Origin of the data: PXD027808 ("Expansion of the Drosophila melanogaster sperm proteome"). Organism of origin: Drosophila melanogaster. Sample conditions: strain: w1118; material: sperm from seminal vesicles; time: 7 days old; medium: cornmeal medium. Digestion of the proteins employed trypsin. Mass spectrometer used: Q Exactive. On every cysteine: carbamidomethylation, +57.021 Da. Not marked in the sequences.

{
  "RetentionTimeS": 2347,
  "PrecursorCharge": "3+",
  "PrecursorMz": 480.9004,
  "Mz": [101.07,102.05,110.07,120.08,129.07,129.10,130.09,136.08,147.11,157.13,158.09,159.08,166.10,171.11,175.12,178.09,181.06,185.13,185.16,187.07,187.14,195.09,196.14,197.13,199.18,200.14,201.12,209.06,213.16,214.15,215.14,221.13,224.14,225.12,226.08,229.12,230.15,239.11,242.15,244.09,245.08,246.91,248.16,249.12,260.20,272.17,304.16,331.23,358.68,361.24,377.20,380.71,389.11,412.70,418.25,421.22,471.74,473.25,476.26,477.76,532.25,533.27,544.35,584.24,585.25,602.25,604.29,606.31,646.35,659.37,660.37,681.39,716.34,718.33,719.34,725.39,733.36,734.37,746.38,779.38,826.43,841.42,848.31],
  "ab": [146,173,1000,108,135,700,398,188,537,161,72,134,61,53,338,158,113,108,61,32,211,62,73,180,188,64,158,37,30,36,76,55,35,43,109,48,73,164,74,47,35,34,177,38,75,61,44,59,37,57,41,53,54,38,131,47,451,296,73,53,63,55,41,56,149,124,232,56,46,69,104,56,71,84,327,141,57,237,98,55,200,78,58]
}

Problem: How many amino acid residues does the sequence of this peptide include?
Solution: The peptide is 12 residues long.

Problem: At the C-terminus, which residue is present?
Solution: The residue is lysine (K).

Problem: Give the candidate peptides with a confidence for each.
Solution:
1. ENENLCHNVALK (99%)

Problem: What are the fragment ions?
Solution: 110.07 [H immonium]; 129.10 [y1-H2O]; 147.11 [y1]; 130.09 [y1-NH3]; 102.05 [a1]; 226.08 [b2-H2O]; 841.42 [y7]; 260.20 [y2]; 331.23 [y3]; 681.39 [y6]; 477.76 [y8(2+)]; 244.09 [b2]; 421.22 [y7(2+)]; 544.35 [y5]; 412.70 [y7-NH3(2+)]

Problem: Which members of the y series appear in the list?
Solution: y1, y2, y3, y5, y6, y7 and y8.

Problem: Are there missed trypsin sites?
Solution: None were missed.

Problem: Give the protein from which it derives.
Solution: pyruvate kinase (CG7362-RA, G4LU60), residues 564 to 575; the same sequence is also encoded elsewhere (other genes: 1).

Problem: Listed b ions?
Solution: b2.